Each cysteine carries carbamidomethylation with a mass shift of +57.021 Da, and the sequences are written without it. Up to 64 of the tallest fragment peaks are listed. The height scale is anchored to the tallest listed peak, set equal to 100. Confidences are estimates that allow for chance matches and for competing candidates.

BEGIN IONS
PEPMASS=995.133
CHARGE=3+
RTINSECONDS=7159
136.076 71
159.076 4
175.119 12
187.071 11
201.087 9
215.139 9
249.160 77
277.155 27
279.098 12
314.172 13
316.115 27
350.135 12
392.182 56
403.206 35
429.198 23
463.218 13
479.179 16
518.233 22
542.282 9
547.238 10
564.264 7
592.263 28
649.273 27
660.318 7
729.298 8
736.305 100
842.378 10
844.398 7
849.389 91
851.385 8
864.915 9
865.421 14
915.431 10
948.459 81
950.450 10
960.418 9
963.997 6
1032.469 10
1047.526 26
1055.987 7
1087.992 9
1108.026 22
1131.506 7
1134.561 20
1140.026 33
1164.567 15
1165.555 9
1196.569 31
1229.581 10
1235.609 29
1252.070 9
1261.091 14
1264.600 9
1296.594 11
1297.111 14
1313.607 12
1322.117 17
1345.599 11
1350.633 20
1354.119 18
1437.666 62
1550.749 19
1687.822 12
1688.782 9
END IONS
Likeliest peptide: LYDAELSQM(ox)QTHISDTSVVLSMDNNR
Confidence: almost certain
Lower-ranked matches: none in contention
Molecular formula: C123H199N35O47S2 | Cleavages seen: 19 of 25 | Residues whose order the peaks leave open: L1-Y2, S7-T11
Assigned peaks:
175.119,y1+
403.206,y3+
518.233,y4+
649.273,y5+
736.305,y6+
849.389,y7+
948.459,y8+
1047.526,y9+
1134.561,y10+
1235.609,y11+
1350.633,y12+
1437.666,y13+
1550.749,y14+
1687.822,y15+
1140.026,y20++
1196.569,y21++
1261.091,y22++
1354.119,y24++
277.155,b2+
392.182,b3+
463.218,b4+
592.263,b5+
950.450,y17-NH3++
1087.992,y19-NH3++
1108.026,y20-CH4SO++
1131.506,y20-NH3++
1164.567,y21-CH4SO++
1322.117,y24-CH4SO++
1345.599,y24-NH3++
960.418,b17-NH3++
249.160,a2+
564.264,a5+
159.076,int. DA-CO
187.071,int. DA
201.087,int. AE
279.098,int. YD
314.172,int. AEL
316.115,int. DAE
350.135,int. YDA
429.198,int. DAEL
479.179,int. YDAE
136.076,Y immonium

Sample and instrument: Taxonomy: Homo sapiens. Recorded for this sample: material: stimulated saliva; extract: LysC and trypsin digest; method: nano-LC C18 reversed phase, Q Exactive HF, top12 DDA HCD. The spectra were recorded with HCD fragmentation.